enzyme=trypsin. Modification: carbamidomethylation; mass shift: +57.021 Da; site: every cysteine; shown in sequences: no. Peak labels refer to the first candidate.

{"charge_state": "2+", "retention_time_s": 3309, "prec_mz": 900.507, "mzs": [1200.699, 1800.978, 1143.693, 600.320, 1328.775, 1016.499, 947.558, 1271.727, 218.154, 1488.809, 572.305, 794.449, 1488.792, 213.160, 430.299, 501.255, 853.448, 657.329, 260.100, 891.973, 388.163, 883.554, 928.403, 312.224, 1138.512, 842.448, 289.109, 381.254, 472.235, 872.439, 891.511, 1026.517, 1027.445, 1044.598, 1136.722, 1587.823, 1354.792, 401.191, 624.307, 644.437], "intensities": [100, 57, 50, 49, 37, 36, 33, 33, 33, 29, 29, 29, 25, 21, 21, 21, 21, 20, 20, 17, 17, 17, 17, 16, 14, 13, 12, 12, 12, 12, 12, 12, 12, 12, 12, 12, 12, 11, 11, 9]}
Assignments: y2 = 218.154 | y4 = 430.299 | y6 = 644.437 | y9 = 947.558 | y11 = 1143.693 | y12 = 1200.699 | y13 = 1271.727 | y14 = 1328.775 | y15 = 1488.792 | b2 = 213.160 | b3 = 312.224 | b6 = 600.320 | b7 = 657.329 | b9 = 853.448 | y17-NH3(2+) = 842.448 | prec-H2O(2+) = 891.511 | int VCGA = 388.163
Best match: VLVCGAGPVGM[Oxidation]VTLLVAK (confidence 99%)
Elemental formula: C80H142N20O22S2; Monoisotopic mass: 1799.0049 Da; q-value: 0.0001; Neutral mass: 1798.999 Da; Stretches of unproven order: V1-L2, P8-V9, G10-V12, T13-L14, L15-V16, A17-K18